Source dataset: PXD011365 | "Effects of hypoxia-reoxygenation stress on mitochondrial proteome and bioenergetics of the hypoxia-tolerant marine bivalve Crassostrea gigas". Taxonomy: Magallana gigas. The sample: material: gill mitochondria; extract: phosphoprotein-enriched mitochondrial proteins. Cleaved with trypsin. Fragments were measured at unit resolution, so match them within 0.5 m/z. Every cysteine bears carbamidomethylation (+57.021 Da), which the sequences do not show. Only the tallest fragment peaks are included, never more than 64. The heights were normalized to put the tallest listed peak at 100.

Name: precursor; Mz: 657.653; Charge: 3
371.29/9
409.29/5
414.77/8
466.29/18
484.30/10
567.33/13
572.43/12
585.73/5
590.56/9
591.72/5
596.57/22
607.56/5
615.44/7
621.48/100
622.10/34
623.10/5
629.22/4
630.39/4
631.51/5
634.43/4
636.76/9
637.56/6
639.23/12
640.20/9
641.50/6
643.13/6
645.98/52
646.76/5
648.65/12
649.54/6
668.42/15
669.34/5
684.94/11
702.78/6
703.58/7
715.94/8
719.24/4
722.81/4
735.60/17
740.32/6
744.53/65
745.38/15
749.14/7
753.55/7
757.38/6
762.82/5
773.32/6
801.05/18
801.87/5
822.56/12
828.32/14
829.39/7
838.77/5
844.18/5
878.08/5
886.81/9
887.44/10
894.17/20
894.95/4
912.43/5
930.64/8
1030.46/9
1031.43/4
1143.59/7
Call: ALWLGDKDMLCTTGFSR
Certainty: confident, 99%
Formula: C86H135N23O26S2
Calculated monoisotopic mass: 1969.9390 Da
Share of listed intensity explained: 39%
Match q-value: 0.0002
Residues the ladder does not order: A1-L2, D6-M9, F15-R17
Annotation: {"744.53": "y13^2+", "596.57": "y15^3+", "894.17": "y15^2+", "801.05": "y14^2+", "466.29": "y4", "735.60": "y13-H2O^2+", "668.42": "y6", "828.32": "y7", "567.33": "y5", "572.43": "b10^2+", "484.30": "b4", "371.29": "b3", "1030.46": "b9", "414.77": "y7^2+", "715.94": "y12^2+", "753.55": "b13^2+", "829.39": "y7 isotope", "1143.59": "b10", "409.29": "y3", "669.34": "y6 isotope", "1031.43": "b9 isotope"}